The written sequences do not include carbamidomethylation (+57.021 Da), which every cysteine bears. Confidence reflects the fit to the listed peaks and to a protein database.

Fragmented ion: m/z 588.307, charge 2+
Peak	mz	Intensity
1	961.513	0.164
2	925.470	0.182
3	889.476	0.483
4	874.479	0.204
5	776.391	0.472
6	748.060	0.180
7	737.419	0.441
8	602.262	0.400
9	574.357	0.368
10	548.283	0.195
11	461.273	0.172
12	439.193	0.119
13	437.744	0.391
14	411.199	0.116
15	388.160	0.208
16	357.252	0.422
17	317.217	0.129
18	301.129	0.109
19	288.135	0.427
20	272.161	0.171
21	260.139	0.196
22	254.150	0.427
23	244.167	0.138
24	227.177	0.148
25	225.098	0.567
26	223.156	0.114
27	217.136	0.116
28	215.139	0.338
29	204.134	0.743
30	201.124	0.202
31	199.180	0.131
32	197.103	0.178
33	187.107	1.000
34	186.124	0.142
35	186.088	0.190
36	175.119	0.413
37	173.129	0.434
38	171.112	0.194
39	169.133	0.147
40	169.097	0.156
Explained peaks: [(186.12, "y2-H2O"), (187.11, "a2"), (204.13, "y2"), (317.22, "y3"), (388.16, "SHY internal"), (411.20, "a4"), (437.74, "y8 2+"), (439.19, "b4"), (461.27, "y5"), (574.36, "y6"), (602.26, "b5"), (737.42, "y7"), (874.48, "y8"), (961.51, "y9")]
Proposed peptides:
- DVSHYIGSIGK, 0.99
Modifications: none
Chemical formula: C52H82N14O17
Bonds covered: 7 of 10
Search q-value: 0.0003
Neutral mass: 1174.599 Da
Residues whose order the peaks leave open: D1-V2, G7-S8, G10-K11

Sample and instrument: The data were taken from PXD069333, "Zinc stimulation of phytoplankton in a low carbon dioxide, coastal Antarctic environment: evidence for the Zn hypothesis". Conditions of this sample: organism: marine phytoplankton community (marine metagenome); material: seawater particulate biomass on GFF filter; setting: coastal Antarctic surface ocean, shipboard incubation; treatment: unamended control. Proteins were cut into peptides with trypsin. The mass spectrometer was Orbitrap Fusion.